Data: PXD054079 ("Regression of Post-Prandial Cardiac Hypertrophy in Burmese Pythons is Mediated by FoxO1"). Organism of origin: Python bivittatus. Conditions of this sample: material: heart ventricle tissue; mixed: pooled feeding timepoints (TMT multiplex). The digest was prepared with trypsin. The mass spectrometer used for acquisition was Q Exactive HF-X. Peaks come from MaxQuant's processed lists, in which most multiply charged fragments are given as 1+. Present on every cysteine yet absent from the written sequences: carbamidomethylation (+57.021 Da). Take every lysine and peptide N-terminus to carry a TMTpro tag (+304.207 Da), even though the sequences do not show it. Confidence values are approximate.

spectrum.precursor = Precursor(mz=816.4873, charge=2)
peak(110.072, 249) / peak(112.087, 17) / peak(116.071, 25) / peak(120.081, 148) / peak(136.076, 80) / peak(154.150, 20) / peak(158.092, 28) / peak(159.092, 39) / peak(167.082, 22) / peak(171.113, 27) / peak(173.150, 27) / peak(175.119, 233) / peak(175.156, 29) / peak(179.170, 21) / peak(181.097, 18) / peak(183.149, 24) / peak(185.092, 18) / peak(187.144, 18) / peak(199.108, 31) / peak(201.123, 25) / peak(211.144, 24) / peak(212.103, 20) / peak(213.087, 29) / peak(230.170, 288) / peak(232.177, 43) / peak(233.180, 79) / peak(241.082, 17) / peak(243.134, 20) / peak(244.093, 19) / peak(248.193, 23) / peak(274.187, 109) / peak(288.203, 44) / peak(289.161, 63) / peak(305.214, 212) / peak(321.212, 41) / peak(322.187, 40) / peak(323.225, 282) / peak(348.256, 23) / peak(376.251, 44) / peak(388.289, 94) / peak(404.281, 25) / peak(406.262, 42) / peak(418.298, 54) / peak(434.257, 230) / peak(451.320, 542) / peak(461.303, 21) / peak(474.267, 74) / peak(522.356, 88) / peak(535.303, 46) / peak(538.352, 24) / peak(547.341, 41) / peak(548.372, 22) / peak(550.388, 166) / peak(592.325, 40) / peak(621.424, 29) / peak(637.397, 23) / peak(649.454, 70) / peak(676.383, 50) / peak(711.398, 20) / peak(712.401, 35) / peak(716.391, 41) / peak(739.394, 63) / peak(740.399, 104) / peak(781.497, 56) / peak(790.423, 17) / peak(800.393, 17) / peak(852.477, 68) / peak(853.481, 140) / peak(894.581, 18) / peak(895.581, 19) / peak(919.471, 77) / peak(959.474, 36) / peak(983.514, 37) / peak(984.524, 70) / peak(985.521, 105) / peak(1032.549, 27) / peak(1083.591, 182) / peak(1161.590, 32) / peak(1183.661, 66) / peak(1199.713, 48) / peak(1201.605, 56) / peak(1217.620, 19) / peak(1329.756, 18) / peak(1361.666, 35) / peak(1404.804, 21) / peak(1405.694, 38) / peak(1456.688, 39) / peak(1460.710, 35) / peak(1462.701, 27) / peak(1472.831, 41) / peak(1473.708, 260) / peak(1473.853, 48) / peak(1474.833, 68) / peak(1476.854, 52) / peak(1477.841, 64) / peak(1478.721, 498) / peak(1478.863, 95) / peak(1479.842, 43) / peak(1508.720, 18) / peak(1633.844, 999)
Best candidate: ETGFLMVVK
ID confidence: almost certain
Modified residues: only the fixed ones
Theoretical neutral mass: 1630.9613 Da
Explained intensity: 21%
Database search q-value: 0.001
Protein: COX assembly mitochondrial protein (CMC1, A0A9F2R736)
Species: Python bivittatus
Order not shown by the fragments: none
Ion assignments: imm F at 120.081, cleaved tag at 305.214, a1 at 406.262, b1 at 434.257, y1 at 451.320, b2 at 535.303, y2 at 550.388, b3 at 592.325, y3 at 649.454, a4 at 711.398, b4 at 739.394, b5 at 852.477, b6 at 983.514